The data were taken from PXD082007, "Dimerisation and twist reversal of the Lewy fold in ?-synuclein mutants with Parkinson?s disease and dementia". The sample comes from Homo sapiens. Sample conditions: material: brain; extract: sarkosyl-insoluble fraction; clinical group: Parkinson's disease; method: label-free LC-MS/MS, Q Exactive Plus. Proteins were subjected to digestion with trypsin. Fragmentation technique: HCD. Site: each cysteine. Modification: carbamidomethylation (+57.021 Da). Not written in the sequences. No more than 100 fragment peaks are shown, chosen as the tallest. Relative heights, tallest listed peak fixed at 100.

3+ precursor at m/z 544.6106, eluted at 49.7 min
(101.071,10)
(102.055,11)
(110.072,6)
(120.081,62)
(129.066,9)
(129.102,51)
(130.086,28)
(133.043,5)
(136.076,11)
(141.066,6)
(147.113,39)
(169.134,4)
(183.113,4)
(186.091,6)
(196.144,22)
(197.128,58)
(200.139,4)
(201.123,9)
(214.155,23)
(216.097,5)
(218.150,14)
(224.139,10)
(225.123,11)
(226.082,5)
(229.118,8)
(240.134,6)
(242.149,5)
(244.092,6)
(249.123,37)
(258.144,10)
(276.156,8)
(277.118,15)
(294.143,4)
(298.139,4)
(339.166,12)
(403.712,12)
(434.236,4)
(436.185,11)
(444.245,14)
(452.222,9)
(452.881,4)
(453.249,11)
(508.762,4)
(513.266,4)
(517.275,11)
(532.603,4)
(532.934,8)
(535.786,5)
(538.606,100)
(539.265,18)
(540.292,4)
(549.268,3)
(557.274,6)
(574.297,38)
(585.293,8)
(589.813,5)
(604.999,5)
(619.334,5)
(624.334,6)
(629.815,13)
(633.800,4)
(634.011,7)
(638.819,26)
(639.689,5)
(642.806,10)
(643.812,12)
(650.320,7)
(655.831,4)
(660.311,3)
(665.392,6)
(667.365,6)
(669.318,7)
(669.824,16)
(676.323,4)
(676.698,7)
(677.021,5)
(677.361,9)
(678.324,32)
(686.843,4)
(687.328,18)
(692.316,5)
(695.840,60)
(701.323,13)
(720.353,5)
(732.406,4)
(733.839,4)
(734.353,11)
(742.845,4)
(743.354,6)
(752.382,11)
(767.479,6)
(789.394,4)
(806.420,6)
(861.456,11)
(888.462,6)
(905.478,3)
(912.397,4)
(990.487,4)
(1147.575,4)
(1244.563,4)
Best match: QLNENQVRTLCEK
Confidence: 99%
Matched intensity: 53% | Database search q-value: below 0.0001 | From protein: Serine/threonine-protein phosphatase 2A catalytic subunit beta isoform (PPP2CB, P62714) | Protein positions: 22-34 | Protein's organism: Homo sapiens
Annotation:
m/z 101.071: a1
m/z 102.055: imm E
m/z 129.102: y1-H2O
m/z 130.086: y1-NH3
m/z 133.043: imm C(cam)
m/z 147.113: y1
m/z 214.155: a2
m/z 216.097: internal NE-CO
m/z 224.139: b2-H2O
m/z 225.123: b2-NH3
m/z 226.082: internal NE-H2O
m/z 242.149: b2
m/z 244.092: internal NE
m/z 258.144: y2-H2O
m/z 276.156: y2
m/z 339.166: b3-NH3
m/z 403.712: y6++
m/z 436.185: y3
m/z 444.245: y7-H2O++
m/z 453.249: y7++
m/z 508.762: y8-NH3++
m/z 517.275: y8++
m/z 538.606: precursor-H2O+++
m/z 549.268: y4
m/z 574.297: y9++
m/z 589.813: b10-H2O++
m/z 629.815: y10-H2O++
m/z 638.819: y10++
m/z 650.320: y5
m/z 669.824: b11-H2O++
m/z 687.328: y11-NH3++
m/z 695.840: y11++
m/z 734.353: b12-H2O++
m/z 743.354: b12++
m/z 752.382: y12++
m/z 789.394: y6-NH3
m/z 806.420: y6
m/z 888.462: y7-NH3
m/z 905.478: y7
m/z 1147.575: y9